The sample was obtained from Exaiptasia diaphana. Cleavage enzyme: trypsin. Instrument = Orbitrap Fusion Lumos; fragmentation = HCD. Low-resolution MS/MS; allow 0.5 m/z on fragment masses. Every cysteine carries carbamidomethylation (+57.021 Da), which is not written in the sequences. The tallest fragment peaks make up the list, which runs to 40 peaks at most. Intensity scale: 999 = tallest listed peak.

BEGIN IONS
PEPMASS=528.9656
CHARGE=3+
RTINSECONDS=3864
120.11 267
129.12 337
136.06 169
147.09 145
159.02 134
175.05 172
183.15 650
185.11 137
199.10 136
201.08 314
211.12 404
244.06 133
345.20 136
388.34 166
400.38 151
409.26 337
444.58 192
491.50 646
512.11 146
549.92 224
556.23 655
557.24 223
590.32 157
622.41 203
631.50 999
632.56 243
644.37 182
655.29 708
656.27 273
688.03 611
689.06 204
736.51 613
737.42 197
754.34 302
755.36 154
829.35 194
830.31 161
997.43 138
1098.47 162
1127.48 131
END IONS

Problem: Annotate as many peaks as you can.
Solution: 631.50 y10^2; 655.29 y5; 556.23 y4; 183.15 a2; 491.50 y12^3; 736.51 y12^2; 688.03 y11^2; 211.12 b2; 409.26 y3; 754.34 y6; 656.27 y5 M+1; 120.11 F immonium; 549.92 y9^2; 557.24 y4 M+1; 622.41 y10-18^2; 175.05 y1; 136.06 Y immonium; 1098.47 y9; 755.36 y6 M+1; 997.43 y8; 244.06 b4^2

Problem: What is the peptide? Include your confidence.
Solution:
#1 LPIYTDKVVFAYR (99%)

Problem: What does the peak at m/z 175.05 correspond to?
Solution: Identity of m/z 175.05: y1 - the last residue (R), charge 1+.

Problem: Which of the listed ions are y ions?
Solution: y1, y3, y4, y5, y6, y8, y9, y10, y11 and y12.